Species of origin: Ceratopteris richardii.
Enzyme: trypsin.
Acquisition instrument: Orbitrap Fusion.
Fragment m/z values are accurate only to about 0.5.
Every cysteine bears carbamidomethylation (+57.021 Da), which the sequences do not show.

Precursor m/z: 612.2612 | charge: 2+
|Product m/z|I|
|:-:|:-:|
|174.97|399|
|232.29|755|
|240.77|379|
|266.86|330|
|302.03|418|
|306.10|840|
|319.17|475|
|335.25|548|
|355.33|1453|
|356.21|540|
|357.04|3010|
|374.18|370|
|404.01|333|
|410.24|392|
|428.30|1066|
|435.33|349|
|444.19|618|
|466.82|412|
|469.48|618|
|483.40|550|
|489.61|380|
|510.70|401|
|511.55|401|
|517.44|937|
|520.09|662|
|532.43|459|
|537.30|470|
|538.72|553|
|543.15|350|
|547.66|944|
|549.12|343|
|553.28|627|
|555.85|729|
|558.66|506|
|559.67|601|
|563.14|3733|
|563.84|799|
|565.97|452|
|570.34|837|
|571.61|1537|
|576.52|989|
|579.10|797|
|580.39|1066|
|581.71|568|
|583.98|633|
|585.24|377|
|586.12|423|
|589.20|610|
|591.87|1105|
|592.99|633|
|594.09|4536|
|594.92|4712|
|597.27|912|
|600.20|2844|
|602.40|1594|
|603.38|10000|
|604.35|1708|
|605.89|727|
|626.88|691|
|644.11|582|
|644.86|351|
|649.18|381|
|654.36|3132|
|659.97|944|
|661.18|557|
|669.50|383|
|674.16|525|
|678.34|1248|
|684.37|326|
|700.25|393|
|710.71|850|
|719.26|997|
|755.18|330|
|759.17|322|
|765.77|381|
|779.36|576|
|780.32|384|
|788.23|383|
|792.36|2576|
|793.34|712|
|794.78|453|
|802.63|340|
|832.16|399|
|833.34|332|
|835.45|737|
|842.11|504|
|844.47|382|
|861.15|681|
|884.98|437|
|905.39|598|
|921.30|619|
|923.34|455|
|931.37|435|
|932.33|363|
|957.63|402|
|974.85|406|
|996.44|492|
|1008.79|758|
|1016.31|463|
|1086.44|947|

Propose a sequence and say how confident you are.
1) M[Oxidation]GNINDQEMR: 99%

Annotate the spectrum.
603.38 p-H2O++ | 563.14 y4+ | 792.36 y6+ | 678.34 y5+ | 306.10 y2+ | 793.34 y6+ 13C | 905.39 y7+ | 319.17 b3+ | 302.03 b3-NH3+ | 174.97 y1+ | 435.33 y3+